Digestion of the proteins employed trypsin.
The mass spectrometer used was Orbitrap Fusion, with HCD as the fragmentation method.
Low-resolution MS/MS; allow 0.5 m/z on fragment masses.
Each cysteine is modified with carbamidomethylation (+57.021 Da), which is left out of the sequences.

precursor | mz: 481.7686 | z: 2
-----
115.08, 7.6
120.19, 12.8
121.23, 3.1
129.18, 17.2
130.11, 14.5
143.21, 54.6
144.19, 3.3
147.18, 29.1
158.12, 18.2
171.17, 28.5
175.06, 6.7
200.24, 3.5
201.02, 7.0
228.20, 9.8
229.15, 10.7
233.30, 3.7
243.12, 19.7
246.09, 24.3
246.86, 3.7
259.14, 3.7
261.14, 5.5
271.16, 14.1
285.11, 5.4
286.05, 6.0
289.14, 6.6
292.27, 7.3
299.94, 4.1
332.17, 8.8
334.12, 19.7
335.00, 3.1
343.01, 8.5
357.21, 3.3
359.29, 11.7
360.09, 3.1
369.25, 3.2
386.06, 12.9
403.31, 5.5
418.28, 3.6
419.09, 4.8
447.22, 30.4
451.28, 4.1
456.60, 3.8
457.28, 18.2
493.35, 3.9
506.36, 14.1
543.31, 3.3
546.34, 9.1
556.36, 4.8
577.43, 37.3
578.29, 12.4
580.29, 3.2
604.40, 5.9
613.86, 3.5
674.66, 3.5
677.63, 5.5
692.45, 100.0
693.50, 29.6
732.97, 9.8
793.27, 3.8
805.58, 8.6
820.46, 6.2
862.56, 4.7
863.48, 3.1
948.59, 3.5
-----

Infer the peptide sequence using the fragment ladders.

At charge 2+, a precursor m/z of 481.7686 gives a neutral mass of 961.523 Da.

Here is the y series, read from the C-terminus and starting from water plus a proton (19.018):
y1 147.18: +128.16 = K/Q
y2 246.09: +98.91 = V
y3 359.29: +113.20 = L/I
y4 506.36: +147.07 = F
y5 577.43: +71.07 = A
y6 692.45: +115.02 = D
y7 805.58: +113.13 = L/I
y8 862.56: +56.98 = G
Last y ion to whole peptide (MH+): 99.97 = a gap of unknown composition

The b ions, taken from the N-terminus, build up from a proton (1.007):
b 158.12: +157.11 = a gap of unknown composition
b 271.16: +113.04 = L/I
b 386.06: +114.90 = D
b 457.28: +71.22 = A
b 604.40: +147.12 = F
Subtracting water and the last b ion from MH+: 340.12 = a gap of unknown composition

Combined: <gap 99.97>GLDAFLV(K/Q). These steps give only the mass of each gap. Mass does not tell L from I, so L stands for either.

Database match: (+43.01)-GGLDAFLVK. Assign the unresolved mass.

The gap of 99.97 is (+43.01)-G, calculated 100.027.
The whole peptide comes to 961.523 Da, against 961.523 measured.

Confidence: fairly high, 90%
Peak identities:
120.19,imm. F
129.18,y1-H2O
147.18,y1
158.12,b2
228.20,y2-H2O
229.15,y2-NH3
243.12,a3
246.09,y2
271.16,b3
359.29,y3
386.06,b4
403.31,y7²⁺
457.28,b5
506.36,y4
577.43,y5
578.29,y5 isotope
604.40,b6
692.45,y6
693.50,y6 isotope
805.58,y7
862.56,y8
863.48,y8 isotope